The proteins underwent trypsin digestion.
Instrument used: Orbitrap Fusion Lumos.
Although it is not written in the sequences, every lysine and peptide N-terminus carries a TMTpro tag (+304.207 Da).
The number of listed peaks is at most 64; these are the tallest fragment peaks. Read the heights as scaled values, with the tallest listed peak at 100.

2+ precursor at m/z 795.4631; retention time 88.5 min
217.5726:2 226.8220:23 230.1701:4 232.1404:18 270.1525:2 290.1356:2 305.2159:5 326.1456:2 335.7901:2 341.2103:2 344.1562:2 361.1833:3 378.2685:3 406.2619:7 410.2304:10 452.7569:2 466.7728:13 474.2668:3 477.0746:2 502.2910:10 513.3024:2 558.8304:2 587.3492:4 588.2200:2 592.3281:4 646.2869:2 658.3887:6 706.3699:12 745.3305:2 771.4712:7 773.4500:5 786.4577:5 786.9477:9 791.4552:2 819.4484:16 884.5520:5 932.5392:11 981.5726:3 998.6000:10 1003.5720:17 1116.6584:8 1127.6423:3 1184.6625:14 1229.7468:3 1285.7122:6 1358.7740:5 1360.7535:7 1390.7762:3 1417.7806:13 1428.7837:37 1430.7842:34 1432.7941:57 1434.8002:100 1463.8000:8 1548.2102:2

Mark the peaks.
y2 +GR 232.1404
y3 +E 361.1833
y4 +L 474.2668
y5 +L 587.3492
y6 +A 658.3887
y7 +L 771.4712
y8 +L 884.5520
y9 +N 998.6000
y10 +E 1127.6423
y11 +G 1184.6625
b1 +T 406.2619
b3 +GE 592.3281
b4 +N 706.3699
b5 +L 819.4484
b6 +L 932.5392
b7 +A 1003.5720
b8 +L 1116.6584
b9 +L 1229.7468
b10 +E 1358.7740
y3-NH3 344.1562
y9-NH3 981.5726
a1 378.2685
a5 791.4552
parent-H2O²⁺ 786.4577
parent-NH3²⁺ 786.9477
whole tag 305.2159

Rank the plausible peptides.
TGENLLALLEGR [99%]

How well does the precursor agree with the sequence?
The m/z should be 795.4627 in theory, so the error is +0.5 ppm.

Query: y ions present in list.
y2, y3, y4, y5, y6, y7, y8, y9, y10 and y11.

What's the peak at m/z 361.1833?
At m/z 361.1833: y3, corresponding to the last 3 residues (EGR), charge 1+.